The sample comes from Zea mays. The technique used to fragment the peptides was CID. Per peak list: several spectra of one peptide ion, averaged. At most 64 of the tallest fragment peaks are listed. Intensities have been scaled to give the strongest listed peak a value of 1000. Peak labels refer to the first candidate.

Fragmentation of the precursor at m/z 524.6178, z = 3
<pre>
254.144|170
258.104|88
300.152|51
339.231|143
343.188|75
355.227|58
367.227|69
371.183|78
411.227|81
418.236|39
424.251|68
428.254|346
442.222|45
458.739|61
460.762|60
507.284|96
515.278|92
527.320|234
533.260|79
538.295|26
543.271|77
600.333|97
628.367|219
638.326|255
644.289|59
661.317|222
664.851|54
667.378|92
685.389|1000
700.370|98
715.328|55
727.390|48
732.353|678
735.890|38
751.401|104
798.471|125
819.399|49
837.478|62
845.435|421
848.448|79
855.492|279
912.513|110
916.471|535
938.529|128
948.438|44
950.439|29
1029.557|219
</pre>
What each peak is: y3 +DKR 418.236, y4 +D 533.260, y5 +Q 661.317, y6 +A 732.353, y7 +I 845.435, y8 +A 916.471, y8++ 458.739, y9 +L 1029.557, y9++ 515.278, y11++ +GL 600.333, y12++ +E 664.851, y13++ +A 700.370, y14++ +A 735.890, b6 543.271, b8 +LA 727.390, y5-NH3 644.289, y6-NH3 715.328, int(AEG) 258.104, int(EGL) 300.152, int(GLLA) 355.227, int(AEGL) 371.183
Sequence: TAAEGLLAIAQDDKR
Probability correct: 0.99
Modified residues: none
Chemical formula: C66H114N20O24
Calculated monoisotopic mass: 1570.8315 Da
Intensity explained: 44%
Cleavages seen: 11 of 14
Protein match: Elongation factor Ts, mitochondrial (EFTS, B4FHF0)
Position in protein: 110-124